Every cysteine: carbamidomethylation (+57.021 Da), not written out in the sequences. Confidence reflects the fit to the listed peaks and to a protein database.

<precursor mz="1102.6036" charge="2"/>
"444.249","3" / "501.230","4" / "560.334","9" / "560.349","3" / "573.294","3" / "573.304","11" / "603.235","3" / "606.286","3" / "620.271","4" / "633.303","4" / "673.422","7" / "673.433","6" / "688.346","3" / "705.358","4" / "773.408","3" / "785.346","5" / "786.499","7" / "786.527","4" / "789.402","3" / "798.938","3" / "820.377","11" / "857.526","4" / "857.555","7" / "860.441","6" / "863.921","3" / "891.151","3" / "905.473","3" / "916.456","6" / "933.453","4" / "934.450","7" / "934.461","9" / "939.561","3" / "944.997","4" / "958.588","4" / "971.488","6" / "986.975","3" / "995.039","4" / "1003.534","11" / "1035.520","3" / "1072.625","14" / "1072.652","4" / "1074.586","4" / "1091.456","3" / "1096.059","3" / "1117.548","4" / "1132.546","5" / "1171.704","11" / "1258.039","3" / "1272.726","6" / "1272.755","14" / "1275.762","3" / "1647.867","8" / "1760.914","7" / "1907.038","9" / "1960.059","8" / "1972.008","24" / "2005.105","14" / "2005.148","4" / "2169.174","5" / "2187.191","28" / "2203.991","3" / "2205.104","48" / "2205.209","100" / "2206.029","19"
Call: TVVGSFNDVTVNNAIISNIVK - 0.90
PTMs: none; Molecular formula: C97H162N26O32; Monoisotopic mass: 2203.1848 Da; Error: +3.5 ppm; Backbone bonds with an ion: 7 of 20; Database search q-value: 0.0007; Protein match: Putative auto-transporter adhesin head GIN domain-containing protein (D1631_05975, A0A3M7TDY8); Location: 47-67; Measured neutral mass: 2203.193 Da
Peak annotations:
- b5, 444.25
- y5, 560.33
- b6-H2O, 573.30
- y6, 673.42
- b7, 705.36
- y7, 786.50
- y15-NH3++, 798.94
- b8, 820.38
- y8, 857.56

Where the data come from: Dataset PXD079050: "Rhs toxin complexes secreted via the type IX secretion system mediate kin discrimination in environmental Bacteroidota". organism=Chryseobacterium nematophagum. The sample: material: culture supernatant (secreted proteins); genotype: wild type; time: overnight culture; extract: TCA precipitation. Protein cleavage by trypsin. Run on timsTOF HT.